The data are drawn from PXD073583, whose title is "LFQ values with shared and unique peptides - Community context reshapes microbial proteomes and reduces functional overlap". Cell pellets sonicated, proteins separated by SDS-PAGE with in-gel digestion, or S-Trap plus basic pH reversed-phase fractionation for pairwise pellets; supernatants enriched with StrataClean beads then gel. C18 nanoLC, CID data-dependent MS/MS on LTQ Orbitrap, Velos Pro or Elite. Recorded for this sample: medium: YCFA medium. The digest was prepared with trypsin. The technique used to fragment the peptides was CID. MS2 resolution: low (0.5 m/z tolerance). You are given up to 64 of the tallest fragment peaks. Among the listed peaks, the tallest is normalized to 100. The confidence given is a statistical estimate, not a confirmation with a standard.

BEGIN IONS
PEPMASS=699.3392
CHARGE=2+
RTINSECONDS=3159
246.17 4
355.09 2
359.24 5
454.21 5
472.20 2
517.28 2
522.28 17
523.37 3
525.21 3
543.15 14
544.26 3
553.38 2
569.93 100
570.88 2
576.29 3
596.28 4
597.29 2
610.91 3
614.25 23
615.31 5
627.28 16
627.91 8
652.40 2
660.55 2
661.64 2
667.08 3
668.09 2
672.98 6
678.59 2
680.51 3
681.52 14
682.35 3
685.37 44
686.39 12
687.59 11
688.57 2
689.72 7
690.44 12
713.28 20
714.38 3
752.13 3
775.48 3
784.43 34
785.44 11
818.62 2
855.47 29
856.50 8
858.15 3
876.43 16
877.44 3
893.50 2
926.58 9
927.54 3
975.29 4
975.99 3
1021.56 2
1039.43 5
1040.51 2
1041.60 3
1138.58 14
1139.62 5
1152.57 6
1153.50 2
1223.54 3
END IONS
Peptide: GSDPDAAVYYLAR, probability 99%
Modified residues: none; Calculated monoisotopic mass: 1396.6623 Da; Matched intensity: 82%; Backbone bonds with an ion: 11 of 12; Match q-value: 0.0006; Measured neutral mass: 1396.664 Da; Stretches of unproven order: G1-S2
Fragment matches: 246.17: y2, 359.24: y3, 454.21: b5-H2O, 472.20: b5, 522.28: y4, 523.37: y4+i, 525.21: b6-H2O, 543.15: b6, 544.26: b6+i, 569.93: y10²⁺, 596.28: b7-H2O, 614.25: b7, 615.31: b7+i, 627.28: y11²⁺, 685.37: y5, 686.39: y5+i, 690.44: parent-H2O²⁺, 713.28: b8, 714.38: b8+i, 784.43: y6, 785.44: y6+i, 855.47: y7, 856.50: y7+i, 876.43: b9, 877.44: b9+i, 926.58: y8, 927.54: y8+i, 1021.56: b10-H2O, 1039.43: b10, 1040.51: b10+i, 1041.60: y9, 1138.58: y10, 1139.62: y10+i, 1152.57: b11, 1153.50: b11+i, 1223.54: b12